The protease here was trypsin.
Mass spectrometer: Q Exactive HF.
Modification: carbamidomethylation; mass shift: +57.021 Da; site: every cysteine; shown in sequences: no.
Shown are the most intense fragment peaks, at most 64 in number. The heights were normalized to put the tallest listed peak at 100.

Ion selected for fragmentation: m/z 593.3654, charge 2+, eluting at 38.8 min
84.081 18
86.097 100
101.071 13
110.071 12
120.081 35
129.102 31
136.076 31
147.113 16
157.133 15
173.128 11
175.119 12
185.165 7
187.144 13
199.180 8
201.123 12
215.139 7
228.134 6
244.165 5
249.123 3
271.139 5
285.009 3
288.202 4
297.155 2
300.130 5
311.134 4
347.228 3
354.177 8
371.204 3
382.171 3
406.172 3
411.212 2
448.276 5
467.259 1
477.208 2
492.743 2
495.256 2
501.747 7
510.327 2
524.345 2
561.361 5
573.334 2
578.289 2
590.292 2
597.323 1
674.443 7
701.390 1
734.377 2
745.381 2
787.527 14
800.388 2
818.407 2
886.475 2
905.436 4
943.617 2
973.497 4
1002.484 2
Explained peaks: 86.097: immonium L/I, 129.102: y1-18, 84.081: immonium K-17, 147.113: y1, 787.527: y7, 101.071: a2, 674.443: y6, 300.130: b4, 448.276: y4, 561.361: y5, 271.139: internal NGV, 382.171: b5-17, 347.228: y3, 943.617: y9, 495.256: b6-17
Best match: GANGVIIITTVK, confident, 99%
PTMs: none | Formula: C53H96N14O16 | Calculated monoisotopic mass: 1184.7129 Da | Error: +2.8 ppm | Explained intensity: 48% | Observed mass: 1184.716 Da | Order not fixed by the main ion series: G1-N3, T10-V11